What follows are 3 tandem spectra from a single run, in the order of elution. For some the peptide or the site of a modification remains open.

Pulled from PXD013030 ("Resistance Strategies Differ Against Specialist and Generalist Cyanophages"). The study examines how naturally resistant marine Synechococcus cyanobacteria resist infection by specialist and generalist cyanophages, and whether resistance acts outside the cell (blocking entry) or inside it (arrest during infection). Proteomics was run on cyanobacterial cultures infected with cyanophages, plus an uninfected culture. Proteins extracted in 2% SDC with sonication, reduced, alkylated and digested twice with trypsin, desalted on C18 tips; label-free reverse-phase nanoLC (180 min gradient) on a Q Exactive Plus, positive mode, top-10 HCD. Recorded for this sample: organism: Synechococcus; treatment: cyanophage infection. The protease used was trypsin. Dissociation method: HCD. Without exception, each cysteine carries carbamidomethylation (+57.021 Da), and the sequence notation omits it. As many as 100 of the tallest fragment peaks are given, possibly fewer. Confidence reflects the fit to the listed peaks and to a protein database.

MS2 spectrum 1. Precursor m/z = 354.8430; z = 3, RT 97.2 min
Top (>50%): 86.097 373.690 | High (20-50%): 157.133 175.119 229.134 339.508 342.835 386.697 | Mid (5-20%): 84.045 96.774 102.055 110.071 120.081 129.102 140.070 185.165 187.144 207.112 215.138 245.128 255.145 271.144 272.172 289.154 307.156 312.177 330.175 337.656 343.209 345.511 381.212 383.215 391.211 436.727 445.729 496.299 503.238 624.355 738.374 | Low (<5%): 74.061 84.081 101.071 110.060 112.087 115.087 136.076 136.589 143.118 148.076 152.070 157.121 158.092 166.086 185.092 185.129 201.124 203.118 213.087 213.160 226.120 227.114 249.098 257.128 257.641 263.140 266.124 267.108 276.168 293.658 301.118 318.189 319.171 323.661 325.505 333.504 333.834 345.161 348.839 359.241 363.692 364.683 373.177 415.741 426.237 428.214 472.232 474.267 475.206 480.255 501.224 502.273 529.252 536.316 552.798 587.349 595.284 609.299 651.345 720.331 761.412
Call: unassigned

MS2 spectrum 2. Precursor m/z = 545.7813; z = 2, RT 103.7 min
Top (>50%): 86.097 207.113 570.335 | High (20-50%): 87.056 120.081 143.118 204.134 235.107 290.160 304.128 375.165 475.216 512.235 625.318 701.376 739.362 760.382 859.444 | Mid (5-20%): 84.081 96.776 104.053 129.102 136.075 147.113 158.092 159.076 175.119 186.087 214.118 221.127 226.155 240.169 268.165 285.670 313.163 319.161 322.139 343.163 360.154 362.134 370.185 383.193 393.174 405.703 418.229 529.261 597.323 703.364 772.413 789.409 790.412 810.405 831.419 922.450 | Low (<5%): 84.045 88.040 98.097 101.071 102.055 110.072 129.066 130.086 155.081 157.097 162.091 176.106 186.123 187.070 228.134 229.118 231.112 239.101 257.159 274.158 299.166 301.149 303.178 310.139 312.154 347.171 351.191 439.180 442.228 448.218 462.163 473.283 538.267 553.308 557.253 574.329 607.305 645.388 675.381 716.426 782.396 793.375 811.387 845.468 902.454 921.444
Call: unknown

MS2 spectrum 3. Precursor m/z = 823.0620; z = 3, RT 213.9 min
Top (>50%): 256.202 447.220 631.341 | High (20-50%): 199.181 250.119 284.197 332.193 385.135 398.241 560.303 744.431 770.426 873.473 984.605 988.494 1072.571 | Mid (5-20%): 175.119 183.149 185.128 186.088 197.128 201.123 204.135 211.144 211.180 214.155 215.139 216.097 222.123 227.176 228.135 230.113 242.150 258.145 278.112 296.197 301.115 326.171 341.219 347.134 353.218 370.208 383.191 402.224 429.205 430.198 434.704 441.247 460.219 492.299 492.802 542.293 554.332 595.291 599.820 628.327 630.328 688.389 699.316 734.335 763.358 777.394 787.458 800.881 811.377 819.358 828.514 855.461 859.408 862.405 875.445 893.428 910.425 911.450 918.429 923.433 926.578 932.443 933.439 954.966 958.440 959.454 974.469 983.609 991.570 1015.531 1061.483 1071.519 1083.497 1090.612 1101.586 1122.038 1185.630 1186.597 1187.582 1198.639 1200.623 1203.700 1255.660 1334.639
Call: unidentified